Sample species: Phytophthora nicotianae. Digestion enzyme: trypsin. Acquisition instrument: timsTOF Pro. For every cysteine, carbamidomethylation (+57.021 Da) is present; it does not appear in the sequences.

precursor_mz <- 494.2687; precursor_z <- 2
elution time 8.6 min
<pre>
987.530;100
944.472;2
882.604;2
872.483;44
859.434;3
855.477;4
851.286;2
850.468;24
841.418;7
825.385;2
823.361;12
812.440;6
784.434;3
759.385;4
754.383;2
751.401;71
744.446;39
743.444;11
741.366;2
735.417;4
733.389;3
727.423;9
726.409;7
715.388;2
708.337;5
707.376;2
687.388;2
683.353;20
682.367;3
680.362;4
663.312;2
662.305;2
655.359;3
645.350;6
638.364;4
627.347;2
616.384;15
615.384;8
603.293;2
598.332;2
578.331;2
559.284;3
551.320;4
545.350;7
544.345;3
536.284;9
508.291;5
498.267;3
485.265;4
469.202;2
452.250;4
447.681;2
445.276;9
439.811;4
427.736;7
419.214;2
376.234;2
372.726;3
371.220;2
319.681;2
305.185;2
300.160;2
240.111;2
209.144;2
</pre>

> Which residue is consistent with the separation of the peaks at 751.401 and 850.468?
Between the peaks lies a gap of 99.067, matching valine (V), for which the residue mass is 99.068.

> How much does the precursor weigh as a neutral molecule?
In daltons, 986.523, from (m/z − 1.00728) × 2.

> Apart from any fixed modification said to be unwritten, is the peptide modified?
No modification to report.

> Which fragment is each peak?
305.185 [y3] | 452.250 [y4] | 551.320 [y5] | 680.362 [y6] | 751.401 [y7] | 850.468 [y8] | 536.284 [b5] | 683.353 [b6] | 841.418 [b8] | 733.389 [y7-H2O] | 508.291 [a5] | 655.359 [a6] | 485.265 [precursor-H2O++] | 987.530 [precursor]

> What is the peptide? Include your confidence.
HVAEVFTGK
Confidence: near certain, 99%

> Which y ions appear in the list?
y3, y4, y5, y6, y7 and y8.